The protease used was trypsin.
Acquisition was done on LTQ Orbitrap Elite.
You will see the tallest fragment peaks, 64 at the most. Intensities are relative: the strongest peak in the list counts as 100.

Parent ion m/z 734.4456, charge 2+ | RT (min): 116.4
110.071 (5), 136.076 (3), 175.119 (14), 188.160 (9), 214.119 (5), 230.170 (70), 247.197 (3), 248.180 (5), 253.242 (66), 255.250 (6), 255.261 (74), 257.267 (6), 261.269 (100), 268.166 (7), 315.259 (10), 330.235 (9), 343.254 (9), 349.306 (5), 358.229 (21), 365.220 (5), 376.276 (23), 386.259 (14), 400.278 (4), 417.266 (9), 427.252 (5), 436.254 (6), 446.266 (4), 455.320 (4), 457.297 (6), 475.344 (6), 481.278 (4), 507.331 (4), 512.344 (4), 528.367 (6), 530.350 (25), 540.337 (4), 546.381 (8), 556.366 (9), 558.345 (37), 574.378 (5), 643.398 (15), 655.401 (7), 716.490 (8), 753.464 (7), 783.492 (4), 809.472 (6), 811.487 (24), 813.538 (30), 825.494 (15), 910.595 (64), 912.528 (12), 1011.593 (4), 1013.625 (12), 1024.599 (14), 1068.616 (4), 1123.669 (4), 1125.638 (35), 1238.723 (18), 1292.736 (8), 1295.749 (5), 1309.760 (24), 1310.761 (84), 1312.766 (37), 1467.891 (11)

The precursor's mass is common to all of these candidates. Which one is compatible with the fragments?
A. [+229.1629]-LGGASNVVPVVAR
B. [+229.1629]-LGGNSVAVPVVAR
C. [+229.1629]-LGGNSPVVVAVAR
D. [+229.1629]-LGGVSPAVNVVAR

D, peptide [+229.1629]-LGGVSPAVNVVAR.

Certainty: 0.99
Labelled peaks:
m/z 175.119: y1
m/z 214.119: internal GGV
m/z 230.170: intact tag
m/z 268.166: internal PAV
m/z 315.259: a1
m/z 343.254: b1
m/z 400.278: b2
m/z 457.297: b3
m/z 481.278: internal PAVNV
m/z 528.367: a4
m/z 556.366: b4
m/z 643.398: b5
m/z 783.492: a7
m/z 811.487: b7
m/z 825.494: y8
m/z 912.528: y9
m/z 1011.593: y10
m/z 1024.599: b9
m/z 1068.616: y11
m/z 1123.669: b10
m/z 1125.638: y12
m/z 1467.891: p